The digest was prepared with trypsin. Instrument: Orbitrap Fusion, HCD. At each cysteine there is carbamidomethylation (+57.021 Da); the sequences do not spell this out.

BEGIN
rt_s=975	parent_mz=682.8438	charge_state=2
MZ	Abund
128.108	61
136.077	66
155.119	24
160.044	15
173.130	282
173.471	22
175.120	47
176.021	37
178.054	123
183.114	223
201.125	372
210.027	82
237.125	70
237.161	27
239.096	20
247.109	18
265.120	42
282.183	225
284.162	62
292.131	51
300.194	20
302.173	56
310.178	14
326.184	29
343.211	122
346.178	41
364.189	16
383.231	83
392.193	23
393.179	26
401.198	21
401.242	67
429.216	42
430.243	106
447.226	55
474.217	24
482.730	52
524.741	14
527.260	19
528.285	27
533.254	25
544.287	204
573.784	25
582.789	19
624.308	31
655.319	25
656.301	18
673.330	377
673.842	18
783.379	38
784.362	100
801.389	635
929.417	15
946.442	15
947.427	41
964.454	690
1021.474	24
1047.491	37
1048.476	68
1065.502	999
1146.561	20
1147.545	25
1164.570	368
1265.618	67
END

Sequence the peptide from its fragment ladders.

Neutral mass 1363.673 Da (precursor m/z 682.8438, 2+).

y series read C-terminus first; origin at water plus a proton (19.018):
y1 175.120: +156.102 = R
y3 343.211: +168.091 = maybe A + P; order not shown
y4 430.243: +87.032 = S
y5 544.287: +114.044 = N
y6 673.330: +129.043 = E
y7 801.389: +128.059 = Q
y8 964.454: +163.065 = Y
y9 1065.502: +101.048 = T
y10 1164.570: +99.068 = V
y11 1265.618: +101.048 = T
MH+ minus the last y ion: 99.06 = V

From the N-terminus, the b series, with one proton (1.007) as its origin:
b2 201.125: +200.118 = maybe L/I + S, or T + V; order not shown
b3 300.194: +99.069 = V
b4 401.242: +101.048 = T

Putting the steps together: VTVTYQENS{168.091}R. This is not a full sequence.

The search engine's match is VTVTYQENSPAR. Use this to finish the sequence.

PA accounts for the 168.091 gap (calc. 168.090).
Whole peptide: calculated 1363.673 Da, measured 1363.673.

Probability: 0.99
Assigned peaks: y1 at 175.120 | y3 at 343.211 | y4 at 430.243 | y5 at 544.287 | y6 at 673.330 | y7 at 801.389 | y7^2 at 401.198 | y8 at 964.454 | y8^2 at 482.730 | y9 at 1065.502 | y9^2 at 533.254 | y10 at 1164.570 | y10^2 at 582.789 | y11 at 1265.618 | b2 at 201.125 | b3 at 300.194 | b4 at 401.242 | y3-NH3 at 326.184 | y5-NH3 at 527.260 | y6-H2O at 655.319 | y6-NH3 at 656.301 | y7-H2O at 783.379 | y7-NH3 at 784.362 | y7-H2O^2 at 392.193 | y8-H2O at 946.442 | y8-NH3 at 947.427 | y8-NH3^2 at 474.217 | y9-H2O at 1047.491 | y9-NH3 at 1048.476 | y9-NH3^2 at 524.741 | y10-H2O at 1146.561 | y10-NH3 at 1147.545 | y10-H2O^2 at 573.784 | y11-H2O^2 at 624.308 | b2-H2O at 183.114 | b3-H2O at 282.183 | b4-H2O at 383.231 | a2 at 173.130 | precursor-H2O^2 at 673.842 | TY-CO internal at 237.125 | TY-H2O internal at 247.109 | TY internal at 265.120 | TVT-H2O internal at 284.162 | YQ internal at 292.131 | TVT internal at 302.173 | VTY-H2O internal at 346.178 | VTY internal at 364.189 | TYQ internal at 393.179 | Y immonium at 136.077